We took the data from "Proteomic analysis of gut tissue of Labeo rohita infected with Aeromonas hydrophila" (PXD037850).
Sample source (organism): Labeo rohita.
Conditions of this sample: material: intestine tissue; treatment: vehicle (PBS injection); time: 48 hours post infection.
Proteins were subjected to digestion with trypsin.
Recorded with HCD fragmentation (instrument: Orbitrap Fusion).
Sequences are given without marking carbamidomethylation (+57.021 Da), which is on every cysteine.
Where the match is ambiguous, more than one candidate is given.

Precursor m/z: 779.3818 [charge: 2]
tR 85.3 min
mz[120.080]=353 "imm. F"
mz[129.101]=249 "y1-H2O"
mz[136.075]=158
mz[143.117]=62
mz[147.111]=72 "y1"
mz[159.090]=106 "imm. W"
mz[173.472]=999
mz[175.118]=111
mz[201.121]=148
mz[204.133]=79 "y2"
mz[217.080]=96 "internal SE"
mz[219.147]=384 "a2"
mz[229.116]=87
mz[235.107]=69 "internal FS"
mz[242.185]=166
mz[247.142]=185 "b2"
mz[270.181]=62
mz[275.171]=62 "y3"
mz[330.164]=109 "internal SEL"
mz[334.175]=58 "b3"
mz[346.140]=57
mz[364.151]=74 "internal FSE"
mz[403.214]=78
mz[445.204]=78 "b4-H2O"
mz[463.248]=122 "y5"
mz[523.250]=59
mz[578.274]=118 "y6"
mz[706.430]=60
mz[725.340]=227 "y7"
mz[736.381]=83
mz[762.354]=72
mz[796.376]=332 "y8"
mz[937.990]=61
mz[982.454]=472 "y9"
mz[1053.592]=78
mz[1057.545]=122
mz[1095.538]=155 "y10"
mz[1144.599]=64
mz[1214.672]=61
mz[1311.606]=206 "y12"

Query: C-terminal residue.
It is lysine (K).

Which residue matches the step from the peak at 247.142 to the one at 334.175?
The gap comes to 87.033. The residue that fits is serine (S), residue mass 87.032.

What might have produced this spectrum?
VFSELWAFDSTAGK
Estimated confidence: very high

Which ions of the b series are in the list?
b2 and b3.

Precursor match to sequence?
Expected m/z 779.3828; deviation -1.3 ppm.

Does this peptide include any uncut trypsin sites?
No.